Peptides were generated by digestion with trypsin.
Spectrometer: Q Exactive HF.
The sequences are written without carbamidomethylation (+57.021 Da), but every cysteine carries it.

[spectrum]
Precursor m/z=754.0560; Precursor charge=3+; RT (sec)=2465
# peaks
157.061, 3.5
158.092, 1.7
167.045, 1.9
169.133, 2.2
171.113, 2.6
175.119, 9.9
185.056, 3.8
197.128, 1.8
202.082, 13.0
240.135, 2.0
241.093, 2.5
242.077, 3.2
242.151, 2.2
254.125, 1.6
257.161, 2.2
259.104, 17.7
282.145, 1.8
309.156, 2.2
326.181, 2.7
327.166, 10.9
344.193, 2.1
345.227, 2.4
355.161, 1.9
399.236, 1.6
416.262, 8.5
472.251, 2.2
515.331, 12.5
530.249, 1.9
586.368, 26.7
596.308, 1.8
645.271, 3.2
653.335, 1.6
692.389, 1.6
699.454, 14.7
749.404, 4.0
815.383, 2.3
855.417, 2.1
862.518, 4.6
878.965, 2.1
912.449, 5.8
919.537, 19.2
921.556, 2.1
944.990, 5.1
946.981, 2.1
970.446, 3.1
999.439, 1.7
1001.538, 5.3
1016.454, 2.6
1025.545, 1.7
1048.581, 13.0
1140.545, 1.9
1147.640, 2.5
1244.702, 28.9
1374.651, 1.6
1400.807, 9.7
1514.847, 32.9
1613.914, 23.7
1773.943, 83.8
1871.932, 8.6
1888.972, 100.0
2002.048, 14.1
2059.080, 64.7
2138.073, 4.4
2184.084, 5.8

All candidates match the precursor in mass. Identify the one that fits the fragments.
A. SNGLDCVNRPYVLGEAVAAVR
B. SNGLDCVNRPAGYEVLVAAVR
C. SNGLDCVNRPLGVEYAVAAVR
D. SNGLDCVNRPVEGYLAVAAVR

Best fit: D

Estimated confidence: secure, 99%
Annotated peaks: 158.092 y1-NH3+, 169.133 int. PV-CO, 171.113 int. GL, 175.119 y1+, 185.056 b2-NH3+, 197.128 int. PV, 202.082 b2+, 241.093 b3-H2O+, 242.077 b3-NH3+, 242.151 int. AVA, 257.161 y2-NH3+, 259.104 b3+, 345.227 y3+, 355.161 b4-NH3+, 399.236 y4-NH3+, 416.262 y4+, 515.331 y5+, 530.249 int. CVNR, 586.368 y6+, 692.389 y13-NH3++, 699.454 y7+, 862.518 y8+, 878.965 y16-NH3++, 919.537 y9+, 944.990 y17++, 999.439 b9-NH3+, 1001.538 y18++, 1016.454 b9+, 1048.581 y10+, 1147.640 y11+, 1244.702 y12+, 1400.807 y13+, 1514.847 y14+, 1613.914 y15+, 1773.943 y16+, 1871.932 y17-NH3+, 1888.972 y17+, 2002.048 y18+, 2059.080 y19+